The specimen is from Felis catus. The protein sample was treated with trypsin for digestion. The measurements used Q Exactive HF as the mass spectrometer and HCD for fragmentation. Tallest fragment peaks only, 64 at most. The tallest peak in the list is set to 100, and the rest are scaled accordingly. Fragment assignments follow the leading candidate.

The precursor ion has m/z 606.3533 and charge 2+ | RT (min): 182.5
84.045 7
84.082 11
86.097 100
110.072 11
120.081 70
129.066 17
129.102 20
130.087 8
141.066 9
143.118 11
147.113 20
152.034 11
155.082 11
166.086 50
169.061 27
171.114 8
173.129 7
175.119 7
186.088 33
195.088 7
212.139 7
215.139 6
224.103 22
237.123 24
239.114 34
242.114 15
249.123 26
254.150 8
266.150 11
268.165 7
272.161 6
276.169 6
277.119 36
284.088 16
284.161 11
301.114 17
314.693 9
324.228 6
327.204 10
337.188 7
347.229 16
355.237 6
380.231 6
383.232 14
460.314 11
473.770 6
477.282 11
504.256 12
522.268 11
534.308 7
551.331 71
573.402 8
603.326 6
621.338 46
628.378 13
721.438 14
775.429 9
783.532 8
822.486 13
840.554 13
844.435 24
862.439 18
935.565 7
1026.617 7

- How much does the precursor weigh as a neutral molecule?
  In daltons, 1210.692, from (m/z − 1.00728) × 2.

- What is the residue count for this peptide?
  12 amino acid residues.

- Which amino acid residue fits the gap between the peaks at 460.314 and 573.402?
  The gap is 113.088, which matches leucine or isoleucine (L/I), residue mass 113.084.

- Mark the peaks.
  y1 at 147.11 | y3 at 347.23 | y4 at 460.31 | y5 at 573.40 | y7 at 783.53 | y8 at 840.55 | y10 at 1026.62 | b2 at 186.09 | b3 at 301.11 | y1-H2O at 129.10 | y1-NH3 at 130.09 | b2-NH3 at 169.06 | b3-NH3 at 284.09 | GPL internal at 268.17 | PLL internal at 324.23 | immonium Q-NH3 at 84.05 | immonium K-NH3 at 84.08 | immonium L/I at 86.10

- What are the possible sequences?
  GQDAGPLLISLK [firm, 99%]

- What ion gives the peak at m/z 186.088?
  mz=186.088; ion=b2; description=the first 2 residues (GQ), charge 1+

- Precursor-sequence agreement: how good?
  The theoretical value, m/z 606.3533, yields a relative error of -0.1 ppm.